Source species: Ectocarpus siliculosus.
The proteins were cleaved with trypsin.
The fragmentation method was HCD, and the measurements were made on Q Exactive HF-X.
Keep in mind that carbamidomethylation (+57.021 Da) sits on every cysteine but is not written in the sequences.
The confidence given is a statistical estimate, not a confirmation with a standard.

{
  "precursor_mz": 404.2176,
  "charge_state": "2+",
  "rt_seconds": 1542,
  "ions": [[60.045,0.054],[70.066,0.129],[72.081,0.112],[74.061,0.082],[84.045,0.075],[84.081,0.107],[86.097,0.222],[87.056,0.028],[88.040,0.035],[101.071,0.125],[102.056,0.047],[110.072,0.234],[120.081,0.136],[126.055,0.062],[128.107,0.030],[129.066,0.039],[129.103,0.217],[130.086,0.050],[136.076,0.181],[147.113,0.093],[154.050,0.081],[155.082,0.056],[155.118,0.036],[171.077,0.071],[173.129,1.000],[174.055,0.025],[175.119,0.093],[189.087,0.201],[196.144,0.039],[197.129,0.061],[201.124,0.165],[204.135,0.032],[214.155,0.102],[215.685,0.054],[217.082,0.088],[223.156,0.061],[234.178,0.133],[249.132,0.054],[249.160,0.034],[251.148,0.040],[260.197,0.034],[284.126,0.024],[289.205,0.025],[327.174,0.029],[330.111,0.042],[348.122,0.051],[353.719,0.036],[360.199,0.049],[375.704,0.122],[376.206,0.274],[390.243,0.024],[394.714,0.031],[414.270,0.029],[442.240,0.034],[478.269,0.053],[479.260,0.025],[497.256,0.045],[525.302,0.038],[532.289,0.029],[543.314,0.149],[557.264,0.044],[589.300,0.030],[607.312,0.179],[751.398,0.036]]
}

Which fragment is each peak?
y1 +K = 147.11, y2 +L = 260.20, y4 +AM[Oxidation] = 478.27, y5 +E = 607.31, b2 +TV = 201.12, y1-H2O = 129.10, y1-NH3 = 130.09, y4-CH4SO = 414.27, y5-CH4SO = 543.31, y5-H2O = 589.30, a1 = 74.06, a2 = 173.13, internal-EAM[Oxidation]-H2O = 330.11, internal-EAM[Oxidation] = 348.12, immonium V = 72.08, immonium E-H2O = 84.05, immonium K-NH3 = 84.08, immonium L/I = 86.10, immonium E = 102.06

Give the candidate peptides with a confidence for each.
#1 TVEAM[Oxidation]LK | confident, 99%

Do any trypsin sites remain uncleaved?
The peptide contains none.